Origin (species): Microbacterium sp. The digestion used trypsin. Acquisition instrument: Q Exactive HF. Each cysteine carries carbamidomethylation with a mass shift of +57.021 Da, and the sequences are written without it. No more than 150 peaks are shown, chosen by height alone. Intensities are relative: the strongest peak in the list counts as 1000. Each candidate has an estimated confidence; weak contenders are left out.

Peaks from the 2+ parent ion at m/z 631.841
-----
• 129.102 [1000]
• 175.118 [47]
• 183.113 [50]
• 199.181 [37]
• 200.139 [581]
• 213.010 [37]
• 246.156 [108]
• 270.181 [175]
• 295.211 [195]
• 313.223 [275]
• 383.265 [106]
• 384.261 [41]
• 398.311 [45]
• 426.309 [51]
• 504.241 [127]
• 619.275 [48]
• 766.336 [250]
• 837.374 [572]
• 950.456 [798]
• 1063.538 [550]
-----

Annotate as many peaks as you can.
y1 175.118; b2-NH3 183.113; b2 200.139; y2 246.156; b3-H2O 295.211; b3 313.223; a4 398.311; b4 426.309; y4 504.241; y6 766.336; y7 837.374; y8 950.456; y9 1063.538

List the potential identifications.
1) AKIIAFDEEAR (99%)